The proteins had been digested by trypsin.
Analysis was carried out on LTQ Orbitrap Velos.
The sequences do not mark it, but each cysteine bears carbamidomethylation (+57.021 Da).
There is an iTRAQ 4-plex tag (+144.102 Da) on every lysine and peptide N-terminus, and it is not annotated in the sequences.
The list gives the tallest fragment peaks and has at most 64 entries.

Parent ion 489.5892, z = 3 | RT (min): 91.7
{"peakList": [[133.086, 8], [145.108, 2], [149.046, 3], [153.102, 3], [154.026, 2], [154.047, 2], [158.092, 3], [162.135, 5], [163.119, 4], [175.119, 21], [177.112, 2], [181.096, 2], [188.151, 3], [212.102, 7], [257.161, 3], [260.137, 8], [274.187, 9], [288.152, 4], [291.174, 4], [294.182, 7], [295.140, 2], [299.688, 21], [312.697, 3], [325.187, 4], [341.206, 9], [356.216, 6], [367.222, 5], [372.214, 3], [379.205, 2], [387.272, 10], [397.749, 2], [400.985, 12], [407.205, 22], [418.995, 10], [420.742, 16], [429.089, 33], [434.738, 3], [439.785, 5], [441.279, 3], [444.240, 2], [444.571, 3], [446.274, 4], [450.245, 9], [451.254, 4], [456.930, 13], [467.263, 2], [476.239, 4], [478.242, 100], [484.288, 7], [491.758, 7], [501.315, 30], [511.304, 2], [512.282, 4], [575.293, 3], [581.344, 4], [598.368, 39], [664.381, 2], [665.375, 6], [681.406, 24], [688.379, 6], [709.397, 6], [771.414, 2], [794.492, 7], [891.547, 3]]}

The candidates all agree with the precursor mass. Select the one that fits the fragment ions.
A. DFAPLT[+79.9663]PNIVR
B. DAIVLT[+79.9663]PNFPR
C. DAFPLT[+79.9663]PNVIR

Option: A; peptide: DFAPLT[+79.9663]PNIVR.

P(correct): 99%
Peak identities: 145.108 tag ion; 158.092 y1-NH3; 175.119 y1; 212.102 int(PN); 257.161 y2-NH3; 260.137 b1; 274.187 y2; 291.174 y5-NH3++; 299.688 y5++; 325.187 int(PNI); 341.206 y6-H3PO4++; 387.272 y3; 397.749 y7-H3PO4++; 407.205 b2; 446.274 y8-H3PO4++; 450.245 a3; 451.254 a3 isotope; 456.930 precursor-H3PO4+++; 478.242 b3; 484.288 y4-NH3; 501.315 y4; 575.293 b4; 581.344 y5-NH3; 598.368 y5; 681.406 y6-H3PO4; 688.379 b5; 771.414 b6-H3PO4; 794.492 y7-H3PO4; 891.547 y8-H3PO4